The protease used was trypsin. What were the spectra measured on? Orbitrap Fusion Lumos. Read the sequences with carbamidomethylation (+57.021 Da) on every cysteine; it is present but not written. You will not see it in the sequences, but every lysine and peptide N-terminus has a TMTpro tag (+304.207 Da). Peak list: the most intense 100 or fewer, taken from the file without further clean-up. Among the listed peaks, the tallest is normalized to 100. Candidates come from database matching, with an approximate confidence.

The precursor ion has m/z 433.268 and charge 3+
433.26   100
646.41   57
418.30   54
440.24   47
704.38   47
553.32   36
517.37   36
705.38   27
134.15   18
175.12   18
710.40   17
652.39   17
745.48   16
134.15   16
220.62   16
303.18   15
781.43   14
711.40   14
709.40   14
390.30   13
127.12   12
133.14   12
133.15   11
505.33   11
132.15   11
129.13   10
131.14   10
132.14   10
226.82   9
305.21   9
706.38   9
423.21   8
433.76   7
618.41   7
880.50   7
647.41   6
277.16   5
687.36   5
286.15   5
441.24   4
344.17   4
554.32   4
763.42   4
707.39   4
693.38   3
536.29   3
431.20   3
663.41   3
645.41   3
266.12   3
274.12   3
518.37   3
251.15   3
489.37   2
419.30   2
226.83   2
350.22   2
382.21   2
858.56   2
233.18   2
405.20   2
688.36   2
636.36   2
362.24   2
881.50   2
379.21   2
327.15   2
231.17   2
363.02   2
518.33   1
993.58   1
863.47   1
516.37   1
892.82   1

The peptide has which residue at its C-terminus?
The residue is arginine (R).

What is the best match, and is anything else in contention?
- LVEVIHQR | high

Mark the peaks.
m/z 175.12: y1
m/z 303.18: y2
m/z 440.24: y3
m/z 220.62: y3++
m/z 553.32: y4
m/z 277.16: y4++
m/z 652.39: y5
m/z 781.43: y6
m/z 880.50: y7
m/z 418.30: b1
m/z 517.37: b2
m/z 646.41: b3
m/z 745.48: b4
m/z 858.56: b5
m/z 286.15: y2-NH3
m/z 423.21: y3-NH3
m/z 536.29: y4-NH3
m/z 763.42: y6-H2O
m/z 382.21: y6-H2O++
m/z 863.47: y7-NH3
m/z 390.30: a1
m/z 489.37: a2
m/z 618.41: a3
m/z 251.15: internal IH
m/z 266.12: internal HQ
m/z 350.22: internal VIH
m/z 379.21: internal IHQ
m/z 305.21: whole tag
m/z 127.12: reporter ion
m/z 129.13: reporter ion
m/z 131.14: reporter ion
m/z 132.14: reporter ion
m/z 132.15: reporter ion
m/z 133.14: reporter ion
m/z 133.15: reporter ion
m/z 134.15: reporter ion
m/z 134.15: reporter ion
m/z 419.30: b1 isotope
m/z 441.24: y3 isotope
m/z 518.37: b2 isotope
m/z 554.32: y4 isotope
m/z 647.41: b3 isotope
m/z 881.50: y7 isotope

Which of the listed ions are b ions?
b1, b2, b3, b4 and b5.

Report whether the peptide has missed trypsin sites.
It has none.

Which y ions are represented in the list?
y1, y2, y3, y4, y5, y6 and y7.